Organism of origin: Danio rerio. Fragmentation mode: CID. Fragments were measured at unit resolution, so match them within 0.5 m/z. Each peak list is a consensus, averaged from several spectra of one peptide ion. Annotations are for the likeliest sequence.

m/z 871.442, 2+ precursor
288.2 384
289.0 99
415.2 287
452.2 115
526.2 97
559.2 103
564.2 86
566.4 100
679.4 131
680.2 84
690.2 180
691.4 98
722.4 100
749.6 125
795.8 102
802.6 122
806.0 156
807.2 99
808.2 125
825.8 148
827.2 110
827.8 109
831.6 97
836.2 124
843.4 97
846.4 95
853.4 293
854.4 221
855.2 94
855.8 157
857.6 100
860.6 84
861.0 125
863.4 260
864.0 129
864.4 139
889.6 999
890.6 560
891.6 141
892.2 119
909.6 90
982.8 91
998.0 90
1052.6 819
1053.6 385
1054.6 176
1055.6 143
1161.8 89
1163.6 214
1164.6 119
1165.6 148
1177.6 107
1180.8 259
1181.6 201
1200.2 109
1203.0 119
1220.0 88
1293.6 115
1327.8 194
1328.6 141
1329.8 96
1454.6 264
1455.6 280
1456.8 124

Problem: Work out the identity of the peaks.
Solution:
288.2 → y_2+ +IR
566.4 → y_4+ +YD
679.4 → y_5+ +I
889.6 → y_7+ +PI
1052.6 → y_8+ +Y
1180.8 → y_9+ +Q
1327.8 → y_10+ +F
806.0 → y_12++ +PW
415.2 → b_3+ +MPW
690.2 → b_5+ +FQ
853.4 → b_6+ +Y
1454.6 → b_11+
1163.6 → y_9-NH3+
890.6 → y_7+ isotope
1053.6 → y_8+ isotope
1164.6 → y_9-NH3+ isotope
1455.6 → b_11+ isotope

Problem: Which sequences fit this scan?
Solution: MPWFQYPIIYDIR (secure, 99%)